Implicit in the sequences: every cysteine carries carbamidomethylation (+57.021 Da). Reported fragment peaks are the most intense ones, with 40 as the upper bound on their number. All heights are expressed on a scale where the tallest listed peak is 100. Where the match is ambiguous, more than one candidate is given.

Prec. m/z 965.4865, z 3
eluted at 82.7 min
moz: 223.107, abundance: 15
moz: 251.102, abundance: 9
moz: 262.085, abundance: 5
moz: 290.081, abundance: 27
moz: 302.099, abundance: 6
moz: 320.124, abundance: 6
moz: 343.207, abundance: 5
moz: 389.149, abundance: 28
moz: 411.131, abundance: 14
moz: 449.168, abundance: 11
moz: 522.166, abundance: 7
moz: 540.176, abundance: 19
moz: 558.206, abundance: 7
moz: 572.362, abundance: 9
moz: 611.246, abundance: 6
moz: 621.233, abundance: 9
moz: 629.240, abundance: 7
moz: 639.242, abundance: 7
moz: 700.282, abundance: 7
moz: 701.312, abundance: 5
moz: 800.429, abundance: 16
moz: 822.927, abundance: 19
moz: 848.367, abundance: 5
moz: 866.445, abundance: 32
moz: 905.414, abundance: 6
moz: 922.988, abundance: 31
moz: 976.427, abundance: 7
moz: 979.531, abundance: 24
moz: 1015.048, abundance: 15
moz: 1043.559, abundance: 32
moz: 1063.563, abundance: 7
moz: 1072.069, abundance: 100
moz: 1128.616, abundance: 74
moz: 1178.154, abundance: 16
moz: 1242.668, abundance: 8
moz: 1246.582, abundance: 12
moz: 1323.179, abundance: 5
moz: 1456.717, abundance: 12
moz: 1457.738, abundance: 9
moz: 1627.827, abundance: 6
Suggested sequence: SYCEVLGGALLSPVSQSMATAAEGALRR
Probability: 0.90
Monoisotopic mass: 2893.4426 Da | Matched intensity: 81% | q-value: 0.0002 | Protein match: C-type lectin domain-containing protein (DPMN_099164, A0A9D4R706) | Position in protein: 49-76 | Species: Dreissena polymorpha | Neutral mass: 2893.438 Da | Order taken from the database: S1-Y2, P13-E23, G24-R28
Peaks accounted for:
ion	m/z
y22++	1072.069
y23++	1128.616
y17++	866.445
y21++	1043.559
y18++	922.988
int(CEV)	389.149
int(CE)	290.081
y19++	979.531
b4	540.176
y16++	822.927
y24++	1178.154
a2	223.107
y20++	1015.048
b3	411.131
b5-H2O	621.233
y5	572.362
b2	251.102
y25++	1242.668
b4-H2O	522.166
y22-NH3++	1063.563
b5	639.242
a5	611.246
y16-NH3	1627.827
int(CE-CO)	262.085
b8-H2O	848.367

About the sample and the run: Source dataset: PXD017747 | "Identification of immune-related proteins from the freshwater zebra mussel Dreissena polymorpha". The biological material was derived from Dreissena polymorpha. The protease here was trypsin. These spectra were measured on Q Exactive HF.